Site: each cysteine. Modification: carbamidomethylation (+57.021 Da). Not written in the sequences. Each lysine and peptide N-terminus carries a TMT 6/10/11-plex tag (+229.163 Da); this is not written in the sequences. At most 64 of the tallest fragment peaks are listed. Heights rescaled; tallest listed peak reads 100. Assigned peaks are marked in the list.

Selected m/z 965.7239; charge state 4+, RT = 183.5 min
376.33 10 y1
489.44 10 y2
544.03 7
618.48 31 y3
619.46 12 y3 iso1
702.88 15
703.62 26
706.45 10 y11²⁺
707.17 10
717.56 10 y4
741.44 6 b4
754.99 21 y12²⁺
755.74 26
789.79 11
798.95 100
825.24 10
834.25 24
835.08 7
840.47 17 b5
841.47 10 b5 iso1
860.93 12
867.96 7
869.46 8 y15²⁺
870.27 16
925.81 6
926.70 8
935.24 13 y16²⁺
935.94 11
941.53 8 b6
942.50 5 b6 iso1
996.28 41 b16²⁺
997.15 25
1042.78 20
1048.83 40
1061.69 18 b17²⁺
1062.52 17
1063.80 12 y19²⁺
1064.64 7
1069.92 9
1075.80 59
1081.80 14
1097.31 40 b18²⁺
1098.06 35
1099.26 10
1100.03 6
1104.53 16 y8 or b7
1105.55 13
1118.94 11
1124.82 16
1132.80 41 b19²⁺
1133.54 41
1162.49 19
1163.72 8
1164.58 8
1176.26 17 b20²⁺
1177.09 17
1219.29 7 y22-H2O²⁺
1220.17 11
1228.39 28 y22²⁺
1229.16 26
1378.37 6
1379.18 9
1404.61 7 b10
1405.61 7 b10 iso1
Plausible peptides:
- CFGFVTYSNVEEADAAMAASPHAVDGNTVELK picked at isotope +1, medium
- CFGFVTYSN[Deamidated]VEEADAAMAASPHAVDGNTVELK, very low
Deamidation and a 13C precursor both add about 1 Da.
Protein: Heterogeneous nuclear ribonucleoprotein A0 (HNRNPA0, Q13151) | Residues: 49-80

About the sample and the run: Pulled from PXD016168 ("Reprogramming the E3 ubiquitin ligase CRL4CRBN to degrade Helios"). Sample source (organism): Homo sapiens. Recorded for this sample: run type: fraction series; strain: Jurkat; material: cells; health: T-cell acute lymphoblastic leukemia cell line; time: 4 hours; tmt channels: vehicle (DMSO) x3, ALV1 1 µM, ALV2 1 µM; fraction: 6. Enzymatic digestion was performed using trypsin. Note that the data were acquired on Orbitrap Fusion Lumos with CID fragmentation. Low-resolution MS/MS; allow 0.5 m/z on fragment masses.